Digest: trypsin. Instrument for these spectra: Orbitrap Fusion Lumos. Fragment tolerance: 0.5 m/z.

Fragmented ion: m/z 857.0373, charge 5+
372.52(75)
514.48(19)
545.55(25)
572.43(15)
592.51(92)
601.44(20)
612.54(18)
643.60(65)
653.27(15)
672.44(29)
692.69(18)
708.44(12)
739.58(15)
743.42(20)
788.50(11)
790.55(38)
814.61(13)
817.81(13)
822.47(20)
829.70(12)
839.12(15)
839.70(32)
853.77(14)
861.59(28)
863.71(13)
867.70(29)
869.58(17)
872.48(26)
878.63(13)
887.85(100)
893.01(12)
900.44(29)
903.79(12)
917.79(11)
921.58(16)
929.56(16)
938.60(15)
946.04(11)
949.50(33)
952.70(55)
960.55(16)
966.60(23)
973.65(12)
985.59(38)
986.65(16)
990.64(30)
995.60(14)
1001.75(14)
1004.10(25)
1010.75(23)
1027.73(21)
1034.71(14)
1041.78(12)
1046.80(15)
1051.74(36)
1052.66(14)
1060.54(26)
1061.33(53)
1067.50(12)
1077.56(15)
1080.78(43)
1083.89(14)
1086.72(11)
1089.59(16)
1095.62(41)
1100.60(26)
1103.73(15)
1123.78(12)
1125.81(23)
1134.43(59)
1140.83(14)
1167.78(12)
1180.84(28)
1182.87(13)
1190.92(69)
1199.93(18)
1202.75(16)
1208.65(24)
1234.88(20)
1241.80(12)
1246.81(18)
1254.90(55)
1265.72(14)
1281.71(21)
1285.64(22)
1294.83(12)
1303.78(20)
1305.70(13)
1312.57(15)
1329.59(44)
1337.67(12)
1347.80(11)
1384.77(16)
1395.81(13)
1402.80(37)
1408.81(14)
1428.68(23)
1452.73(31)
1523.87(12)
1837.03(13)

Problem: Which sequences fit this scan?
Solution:
* NYADHAAELDNDVPDRPLLFLKPPNALASHGDEITVPAGK (99%)

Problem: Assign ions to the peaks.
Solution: 372.52 [y4 or b7++], 572.43 [y6], 601.44 [b5], 672.44 [b6], 743.42 [b7], 790.55 [y16++], 814.61 [y8], 839.12 [y17++], 853.77 [parent-H2O^5], 872.48 [b8], 887.85 [y18++], 929.56 [y9], 985.59 [b9], 1004.10 [b18++], 1060.54 [b19++], 1100.60 [b10], 1123.78 [y11], 1134.43 [b20++], 1190.92 [b21++], 1199.93 [b33+++], 1254.90 [b22++], 1281.71 [y13], 1312.57 [b12-NH3 or y25-H2O++], 1329.59 [b12], 1408.81 [b25++], 1428.68 [b13]

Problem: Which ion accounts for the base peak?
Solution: m/z 887.85, ion y18++, the last 18 residues (PPNALASHGDEITVPAGK), charge 2+.

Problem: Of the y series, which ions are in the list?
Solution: y6, y8, y9, y11, y13, y16, y17 and y18.

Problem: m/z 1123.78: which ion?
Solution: For m/z 1123.78, the assignment is y11: the last 11 residues (HGDEITVPAGK), charge 1+.